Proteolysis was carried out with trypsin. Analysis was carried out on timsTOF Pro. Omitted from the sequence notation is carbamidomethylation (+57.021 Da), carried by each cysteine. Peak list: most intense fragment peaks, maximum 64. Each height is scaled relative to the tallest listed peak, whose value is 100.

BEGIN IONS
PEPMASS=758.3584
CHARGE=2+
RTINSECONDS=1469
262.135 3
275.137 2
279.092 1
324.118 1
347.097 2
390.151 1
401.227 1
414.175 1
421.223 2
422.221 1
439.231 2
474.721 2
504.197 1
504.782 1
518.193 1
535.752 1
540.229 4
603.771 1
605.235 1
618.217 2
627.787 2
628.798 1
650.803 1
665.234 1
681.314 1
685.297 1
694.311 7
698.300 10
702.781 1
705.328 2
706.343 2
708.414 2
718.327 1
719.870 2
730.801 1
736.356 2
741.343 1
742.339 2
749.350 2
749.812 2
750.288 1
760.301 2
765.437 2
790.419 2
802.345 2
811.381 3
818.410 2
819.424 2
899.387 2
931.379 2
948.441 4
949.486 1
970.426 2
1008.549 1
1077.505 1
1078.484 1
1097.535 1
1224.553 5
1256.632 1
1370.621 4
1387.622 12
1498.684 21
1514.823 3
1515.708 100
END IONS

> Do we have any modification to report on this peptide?
Modifications to report: none.

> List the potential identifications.
1. KYFEHIGTYDDK [very high, 99%]

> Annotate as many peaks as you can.
y2 (262.135); b2-NH3 (275.137); internal-FEH (414.175); b3-H2O (421.223); b3 (439.231); y8(2+) (474.721); y4 (540.229); y10-H2O(2+) (603.771); b10(2+) (627.787); b11(2+) (685.297); y11(2+) (694.311); y6 (698.300); b5 (705.328); precursor-H2O(2+) (749.350); a6 (790.419); y7 (811.381); b6 (818.410); y8 (948.441); y9 (1077.505); y10 (1224.553); y11 (1387.622); precursor (1515.708)

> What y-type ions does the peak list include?
y2, y4, y6, y7, y8, y9, y10 and y11.